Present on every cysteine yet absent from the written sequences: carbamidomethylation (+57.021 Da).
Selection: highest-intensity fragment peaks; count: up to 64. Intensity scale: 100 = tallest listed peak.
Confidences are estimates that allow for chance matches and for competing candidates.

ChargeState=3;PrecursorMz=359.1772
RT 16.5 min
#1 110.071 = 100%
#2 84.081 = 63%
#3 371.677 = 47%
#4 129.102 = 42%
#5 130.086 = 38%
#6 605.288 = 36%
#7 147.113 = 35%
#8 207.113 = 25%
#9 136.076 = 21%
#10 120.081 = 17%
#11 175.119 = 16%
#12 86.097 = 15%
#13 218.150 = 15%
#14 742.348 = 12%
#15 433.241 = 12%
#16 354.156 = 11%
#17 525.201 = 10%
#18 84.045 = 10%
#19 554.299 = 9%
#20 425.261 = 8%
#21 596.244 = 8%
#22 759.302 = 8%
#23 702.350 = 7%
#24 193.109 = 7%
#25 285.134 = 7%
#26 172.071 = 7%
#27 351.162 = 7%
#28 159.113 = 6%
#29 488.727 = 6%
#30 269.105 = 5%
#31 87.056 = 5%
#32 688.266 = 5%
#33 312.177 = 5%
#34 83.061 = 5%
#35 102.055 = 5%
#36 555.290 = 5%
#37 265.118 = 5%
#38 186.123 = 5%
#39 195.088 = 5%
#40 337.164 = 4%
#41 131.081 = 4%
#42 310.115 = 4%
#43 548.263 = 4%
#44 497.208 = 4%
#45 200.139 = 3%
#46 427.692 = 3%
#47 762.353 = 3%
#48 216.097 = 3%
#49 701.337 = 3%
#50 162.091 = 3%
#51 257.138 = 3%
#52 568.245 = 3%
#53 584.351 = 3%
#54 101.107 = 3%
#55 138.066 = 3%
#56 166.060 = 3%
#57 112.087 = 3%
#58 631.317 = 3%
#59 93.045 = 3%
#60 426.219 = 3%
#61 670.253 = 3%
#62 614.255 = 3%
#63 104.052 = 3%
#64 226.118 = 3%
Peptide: VSFHGDSGAAK, 0.99
Error: +0.3 ppm
Bonds covered: 7 of 10
From protein: Adenylate cyclase type 9 (MEDL_18127, A0A8S3RER8)
Taxon: Mytilus edulis
Residues the ladder does not order: S2-F3, S7-A9
Peaks accounted for: immonium K-NH3 = 84.081; immonium K = 101.107; immonium H = 110.071; immonium F = 120.081; y1-H2O = 129.102; y1-NH3 = 130.086; y1 = 147.113; a2 = 159.113; HG internal = 195.088; y2-H2O = 200.139; SGA internal = 216.097; y2 = 218.150; FH-CO internal = 257.138; FH internal = 285.134; HGD internal = 310.115; y8(2+) = 371.677; y5 = 433.241; y10(2+) = 488.727; y6 = 548.263; y7 = 605.288; y8 = 742.348

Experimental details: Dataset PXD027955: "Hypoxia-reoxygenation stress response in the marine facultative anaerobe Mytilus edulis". The material is from Mytilus edulis. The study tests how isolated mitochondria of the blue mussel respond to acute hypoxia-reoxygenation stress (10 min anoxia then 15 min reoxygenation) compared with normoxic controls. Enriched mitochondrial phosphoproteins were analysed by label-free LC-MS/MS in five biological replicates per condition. Conditions of this sample: material: digestive gland mitochondria; extract: phosphoprotein enrichment; treatment: normoxic control. The protease here was trypsin. MS instrument: Q Exactive.